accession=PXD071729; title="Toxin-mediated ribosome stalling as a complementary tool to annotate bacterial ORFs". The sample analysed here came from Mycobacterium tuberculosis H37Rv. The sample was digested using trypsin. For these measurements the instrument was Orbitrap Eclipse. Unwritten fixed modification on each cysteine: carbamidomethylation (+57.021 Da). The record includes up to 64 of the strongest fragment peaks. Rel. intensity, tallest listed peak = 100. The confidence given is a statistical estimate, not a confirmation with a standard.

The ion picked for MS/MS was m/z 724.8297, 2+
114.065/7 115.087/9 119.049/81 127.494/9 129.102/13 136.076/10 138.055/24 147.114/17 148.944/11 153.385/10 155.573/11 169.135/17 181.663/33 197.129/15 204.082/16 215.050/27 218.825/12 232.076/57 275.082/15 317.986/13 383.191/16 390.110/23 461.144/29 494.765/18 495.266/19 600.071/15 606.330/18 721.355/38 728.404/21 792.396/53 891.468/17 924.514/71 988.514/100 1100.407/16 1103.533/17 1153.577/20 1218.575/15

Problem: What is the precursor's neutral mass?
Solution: Computed: 1447.645 Da. Method: (m/z − 1.00728) × 2.

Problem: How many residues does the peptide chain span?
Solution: The peptide has 13 residues.

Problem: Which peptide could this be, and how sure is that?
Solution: ACNDPVADQLM[Oxidation]AK [0.99]

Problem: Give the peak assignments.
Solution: {"y1-H2O": 129.102, "y1": 147.114, "int(PV-CO)": 169.135, "int(PV)": 197.129, "a2": 204.082, "b2": 232.076, "int(CN)": 275.082, "int(DPVA)": 383.191, "int(CND)": 390.110, "b4": 461.144, "y9^2": 494.765, "y9^2 iso1": 495.266, "y5": 606.330, "y6": 721.355, "y7": 792.396, "y8": 891.468, "y9-CH4SO": 924.514, "y9": 988.514, "y10": 1103.533}

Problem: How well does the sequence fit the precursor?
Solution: The calculated m/z equals 724.8291; accordingly, the error equals +0.9 ppm.

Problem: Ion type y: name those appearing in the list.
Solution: y1, y5, y6, y7, y8, y9 and y10.

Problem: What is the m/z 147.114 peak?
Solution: The peak at m/z 147.114 comes from y1, that is, the last residue (K), charge 1+.

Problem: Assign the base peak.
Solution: The ion y9 gives the peak at m/z 988.514; it corresponds to the last 9 residues (PVADQLMAK), charge 1+.